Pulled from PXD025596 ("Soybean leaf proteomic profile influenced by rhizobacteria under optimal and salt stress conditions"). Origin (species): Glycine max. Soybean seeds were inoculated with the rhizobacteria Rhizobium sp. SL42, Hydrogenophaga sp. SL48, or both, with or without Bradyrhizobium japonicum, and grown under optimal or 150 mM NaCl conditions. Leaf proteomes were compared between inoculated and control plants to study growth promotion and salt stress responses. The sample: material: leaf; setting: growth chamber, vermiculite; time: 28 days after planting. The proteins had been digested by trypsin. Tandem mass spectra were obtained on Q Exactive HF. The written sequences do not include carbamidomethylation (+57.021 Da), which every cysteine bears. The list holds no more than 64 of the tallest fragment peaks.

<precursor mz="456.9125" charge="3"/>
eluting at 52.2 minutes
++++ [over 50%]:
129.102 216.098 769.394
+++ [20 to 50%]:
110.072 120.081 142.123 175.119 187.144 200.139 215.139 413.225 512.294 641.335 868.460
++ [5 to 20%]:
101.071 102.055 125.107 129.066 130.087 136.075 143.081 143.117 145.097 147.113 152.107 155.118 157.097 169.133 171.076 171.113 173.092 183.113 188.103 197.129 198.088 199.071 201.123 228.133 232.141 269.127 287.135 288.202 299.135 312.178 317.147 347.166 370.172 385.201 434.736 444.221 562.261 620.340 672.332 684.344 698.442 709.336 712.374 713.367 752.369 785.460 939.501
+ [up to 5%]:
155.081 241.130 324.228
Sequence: LTNTAVGAEVTHR [almost certain, 99%]
Formula: C57H97N19O20
Precursor error: -0.0 ppm
Matched intensity: 71%
Neutral mass: 1367.716 Da
Order not shown by the fragments: L1-T2, N3-T4
Fragment assignments: y1 (175.119), y2 (312.178), y3 (413.225), y4 (512.294), y5 (641.335), y6 (712.374), y7 (769.394), y7++ (385.201), y8 (868.460), y8++ (434.736), y9 (939.501), b2 (215.139), y7-NH3 (752.369), b2-H2O (197.129), a2 (187.144), int(GA-CO) (101.071), int(GA) (129.066), int(VG-CO) (129.102), int(AV-CO) (143.117), int(TA-CO) (145.097), int(TA-H2O) (155.081), int(VG) (157.097), int(AV) (171.113), int(TA) (173.092), int(VT-H2O) (183.113), int(TN-CO) (188.103), int(TN-H2O) (198.088), int(VT) (201.123), int(TN) (216.098), int(AVG) (228.133), int(NTA-H2O) (269.127), int(NTA) (287.135), int(TNT-H2O) (299.135), int(TNT) (317.147), immonium E (102.055), immonium H (110.072)